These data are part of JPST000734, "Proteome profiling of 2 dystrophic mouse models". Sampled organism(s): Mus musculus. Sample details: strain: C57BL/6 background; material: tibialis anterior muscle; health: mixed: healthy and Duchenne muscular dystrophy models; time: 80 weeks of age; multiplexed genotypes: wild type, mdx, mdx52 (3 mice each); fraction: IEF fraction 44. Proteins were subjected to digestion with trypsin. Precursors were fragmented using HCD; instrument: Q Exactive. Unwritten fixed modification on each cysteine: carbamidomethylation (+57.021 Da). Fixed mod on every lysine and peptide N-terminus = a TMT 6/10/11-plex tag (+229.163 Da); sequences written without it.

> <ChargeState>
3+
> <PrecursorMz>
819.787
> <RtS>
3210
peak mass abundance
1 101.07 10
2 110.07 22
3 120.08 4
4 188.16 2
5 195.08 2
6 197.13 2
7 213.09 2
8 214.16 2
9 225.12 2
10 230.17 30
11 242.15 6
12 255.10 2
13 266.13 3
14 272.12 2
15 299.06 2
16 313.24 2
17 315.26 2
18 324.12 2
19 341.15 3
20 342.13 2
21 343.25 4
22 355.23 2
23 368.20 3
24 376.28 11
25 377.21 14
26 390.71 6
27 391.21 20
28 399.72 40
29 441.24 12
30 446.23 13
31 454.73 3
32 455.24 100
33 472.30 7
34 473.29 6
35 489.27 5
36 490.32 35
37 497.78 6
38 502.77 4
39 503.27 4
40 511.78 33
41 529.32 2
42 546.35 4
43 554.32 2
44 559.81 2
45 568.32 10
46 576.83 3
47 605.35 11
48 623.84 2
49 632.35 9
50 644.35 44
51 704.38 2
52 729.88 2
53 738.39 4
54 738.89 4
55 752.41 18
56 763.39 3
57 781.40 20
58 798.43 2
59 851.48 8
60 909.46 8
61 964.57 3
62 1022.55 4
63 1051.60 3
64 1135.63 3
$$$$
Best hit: LEGDHQLLQE[+14.0157]SLVFDNK
Conf.: 0.90
Protein's organism: Mus musculus | Neutral mass: 2456.339 Da | Residues whose order the peaks leave open: none
Assigned peaks:
- imm Q, 101.07
- imm H, 110.07
- imm F, 120.08
- internal QL-CO, 214.16
- cleaved tag, 230.17
- internal QL, 242.15
- internal HQ, 266.13
- internal QE[+14.0157], 272.12
- a1, 315.26
- b1, 343.25
- internal QLL, 355.23
- y1, 376.28
- b5^2, 391.21
- b6-H2O^2, 446.23
- b6^2, 455.24
- b2, 472.30
- y2-NH3, 473.29
- y2, 490.32
- b7-H2O^2, 502.77
- b7-NH3^2, 503.27
- b7^2, 511.78
- b3, 529.32
- b8-NH3^2, 559.81
- b8^2, 568.32
- y3, 605.35
- b9-NH3^2, 623.84
- b9^2, 632.35
- b4, 644.35
- b11-H2O^2, 738.39
- b11-H2O^2 iso1, 738.89
- y4, 752.41
- b5-H2O, 763.39
- b5, 781.40
- y5, 851.48
- b6, 909.46
- y6, 964.57
- b7, 1022.55
- y7, 1051.60
- b8, 1135.63